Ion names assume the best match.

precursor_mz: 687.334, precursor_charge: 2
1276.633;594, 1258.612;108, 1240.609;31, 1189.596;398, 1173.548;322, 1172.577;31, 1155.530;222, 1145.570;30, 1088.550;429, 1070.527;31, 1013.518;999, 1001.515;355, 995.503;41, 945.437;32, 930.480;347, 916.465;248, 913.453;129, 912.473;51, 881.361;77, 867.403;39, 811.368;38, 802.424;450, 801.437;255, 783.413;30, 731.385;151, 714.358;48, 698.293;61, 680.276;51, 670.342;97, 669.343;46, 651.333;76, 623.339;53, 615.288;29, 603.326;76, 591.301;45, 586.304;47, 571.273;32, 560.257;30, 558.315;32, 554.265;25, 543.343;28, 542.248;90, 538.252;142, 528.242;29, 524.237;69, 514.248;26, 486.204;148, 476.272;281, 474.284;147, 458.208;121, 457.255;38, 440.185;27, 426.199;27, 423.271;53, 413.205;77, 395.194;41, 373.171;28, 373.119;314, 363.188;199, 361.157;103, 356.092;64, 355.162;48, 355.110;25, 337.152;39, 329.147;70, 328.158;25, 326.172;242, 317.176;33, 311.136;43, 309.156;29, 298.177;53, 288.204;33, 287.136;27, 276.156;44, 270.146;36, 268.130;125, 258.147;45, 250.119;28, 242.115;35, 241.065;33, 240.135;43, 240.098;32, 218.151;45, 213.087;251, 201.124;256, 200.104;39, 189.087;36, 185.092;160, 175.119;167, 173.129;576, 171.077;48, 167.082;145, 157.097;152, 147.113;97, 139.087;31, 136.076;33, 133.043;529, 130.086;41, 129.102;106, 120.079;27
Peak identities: 1013.518: y9, 173.129: a2, 133.043: imm C(cam), 1173.548: y10, 373.119: int(C(cam)PD), 476.272: y4, 201.124: b2, 801.437: y7, 916.465: y8, 326.172: int(PDI), 1155.530: y10-H2O, 363.188: y3, 486.204: int(C(cam)PDI), 538.252: int(PDIPD), 458.208: b4, 129.102: y1-H2O, 361.157: b3, 147.113: y1, 670.342: y6-H2O, 542.248: int(PDISE), 413.205: int(PDIS), 651.333: int(PDIPDI), 591.301: y5, 258.147: y2-H2O, 276.156: y2, 130.086: y1-NH3, 995.503: y9-H2O
Peptide candidates:
1. TVC(cam)PDIPDISEK: 99%
Modified residues: carbamidomethylation on C3; Intensity explained: 47%; Bonds covered: 9 of 11; From protein: Uncharacterized protein (g.12605, A0A1B6F004); Position in protein: 258-269; Measured neutral mass: 1372.653 Da; Order not shown by the fragments: T1-V2, I6-P7

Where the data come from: Sample conditions: organism: Cuerna striata; material: spermatostyles (pooled from several males); extract: SDS-PAGE gel slice, in-gel tryptic digest; fraction: gel slice 2. Proteins were subjected to digestion with trypsin. Mass spectrometer used: Orbitrap Fusion Lumos.